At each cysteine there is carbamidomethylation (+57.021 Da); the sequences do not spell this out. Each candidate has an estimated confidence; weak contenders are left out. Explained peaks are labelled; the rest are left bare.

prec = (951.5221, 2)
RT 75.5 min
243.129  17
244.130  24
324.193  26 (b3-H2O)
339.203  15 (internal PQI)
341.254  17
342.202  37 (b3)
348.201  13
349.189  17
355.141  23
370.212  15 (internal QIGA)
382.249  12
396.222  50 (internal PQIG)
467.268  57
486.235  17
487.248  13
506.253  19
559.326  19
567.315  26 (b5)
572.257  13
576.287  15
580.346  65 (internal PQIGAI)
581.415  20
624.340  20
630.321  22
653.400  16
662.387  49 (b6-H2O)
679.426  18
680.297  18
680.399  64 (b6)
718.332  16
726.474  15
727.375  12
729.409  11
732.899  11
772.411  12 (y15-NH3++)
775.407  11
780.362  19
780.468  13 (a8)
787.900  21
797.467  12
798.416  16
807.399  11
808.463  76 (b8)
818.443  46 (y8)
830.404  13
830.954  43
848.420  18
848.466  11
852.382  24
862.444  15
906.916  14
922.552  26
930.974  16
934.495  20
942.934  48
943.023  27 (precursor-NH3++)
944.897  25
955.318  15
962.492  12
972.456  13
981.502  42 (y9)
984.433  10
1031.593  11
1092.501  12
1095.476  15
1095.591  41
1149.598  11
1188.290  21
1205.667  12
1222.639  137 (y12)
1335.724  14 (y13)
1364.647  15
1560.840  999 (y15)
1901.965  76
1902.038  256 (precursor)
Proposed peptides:
#1 ELVPQIGAIYGDSITVAR | 0.90
Mods: none | Monoisotopic mass: 1901.0258 Da | Error: +2.0 ppm | Share of listed intensity explained: 65% | Protein: Nicotinamide phosphoribosyltransferase (BKM63_04895, A0A1J7BY22) | Precursor neutral mass: 1901.030 Da

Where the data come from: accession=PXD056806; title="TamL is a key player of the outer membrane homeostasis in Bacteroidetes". Taxonomy: Flavobacterium johnsoniae. Sample details: medium: CYE medium. The digesting enzyme was trypsin. The instrument was timsTOF Pro.